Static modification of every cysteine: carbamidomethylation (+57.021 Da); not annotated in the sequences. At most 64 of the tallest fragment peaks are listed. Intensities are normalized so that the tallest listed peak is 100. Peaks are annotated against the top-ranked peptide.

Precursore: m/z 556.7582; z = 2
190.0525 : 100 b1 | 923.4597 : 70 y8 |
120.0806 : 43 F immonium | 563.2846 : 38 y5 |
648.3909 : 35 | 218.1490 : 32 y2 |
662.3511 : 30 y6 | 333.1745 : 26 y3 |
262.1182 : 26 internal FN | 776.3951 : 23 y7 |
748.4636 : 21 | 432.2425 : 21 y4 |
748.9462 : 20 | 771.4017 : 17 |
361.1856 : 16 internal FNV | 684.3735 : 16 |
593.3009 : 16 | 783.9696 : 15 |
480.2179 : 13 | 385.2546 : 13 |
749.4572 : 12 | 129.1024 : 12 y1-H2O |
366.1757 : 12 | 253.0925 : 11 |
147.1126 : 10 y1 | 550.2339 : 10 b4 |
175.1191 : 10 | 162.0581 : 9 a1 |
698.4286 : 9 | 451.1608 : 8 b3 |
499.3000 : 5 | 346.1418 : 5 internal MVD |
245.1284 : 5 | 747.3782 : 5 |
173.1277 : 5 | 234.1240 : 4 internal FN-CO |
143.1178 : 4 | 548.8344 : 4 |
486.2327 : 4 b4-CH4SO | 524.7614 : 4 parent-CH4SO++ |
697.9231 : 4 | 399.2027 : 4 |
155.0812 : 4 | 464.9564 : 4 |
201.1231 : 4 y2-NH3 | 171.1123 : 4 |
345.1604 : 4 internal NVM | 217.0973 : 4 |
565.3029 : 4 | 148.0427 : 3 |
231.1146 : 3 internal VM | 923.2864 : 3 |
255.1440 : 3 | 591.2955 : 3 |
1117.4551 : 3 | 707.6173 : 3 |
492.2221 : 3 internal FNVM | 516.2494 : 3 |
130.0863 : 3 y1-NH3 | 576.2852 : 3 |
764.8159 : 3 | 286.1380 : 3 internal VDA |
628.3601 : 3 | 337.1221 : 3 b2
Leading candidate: [+42.0106]-M[+15.9949]FNVMVDAK (prob. 0.99)
Elemental formula: C48H77N11O15S2 | Bonds covered: 8 of 8 | Protein: Calcium-dependent secretion activator 1 (CADPS, Q9ULU8) | Protein's organism: Homo sapiens | Measured neutral mass: 1111.502 Da | Order not fixed by the main ion series: none

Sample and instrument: Origin (species): Homo sapiens. Precursors were fragmented using HCD.